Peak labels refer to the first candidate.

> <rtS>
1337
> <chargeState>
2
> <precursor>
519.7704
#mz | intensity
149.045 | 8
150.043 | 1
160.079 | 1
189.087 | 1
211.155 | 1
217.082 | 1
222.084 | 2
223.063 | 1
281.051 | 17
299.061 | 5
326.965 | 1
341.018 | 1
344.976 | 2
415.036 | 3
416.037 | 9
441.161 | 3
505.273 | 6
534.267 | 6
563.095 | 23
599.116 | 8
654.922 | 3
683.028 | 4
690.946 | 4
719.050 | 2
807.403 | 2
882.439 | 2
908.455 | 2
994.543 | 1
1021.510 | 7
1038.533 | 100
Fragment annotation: 505.273 -> y5 | 534.267 -> b4 | 807.403 -> b7 | 882.439 -> y8 | 1038.533 -> prec
Peptide: RVYDVSSGR - fairly high
Modified residues: none
Theoretical neutral mass: 1037.5254 Da
Share of listed intensity explained: 51%
From protein: Neuferricin (CYB5D2, Q8WUJ1)
Protein positions: 62-70
Protein's organism: Homo sapiens
Residues the ladder does not order: V2-D4, V5-S7, G8-R9

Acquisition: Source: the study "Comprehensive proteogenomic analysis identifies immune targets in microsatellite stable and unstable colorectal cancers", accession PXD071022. This one is from Homo sapiens. Conditions of this sample: material: primary tumor tissue (sigmoid colon); clinical group: colon adenocarcinoma; extract: HLA class I peptides (W6/32 immunoprecipitation). Prep note: protease digestion skipped. Tandem mass spectra were obtained on Orbitrap Ascend.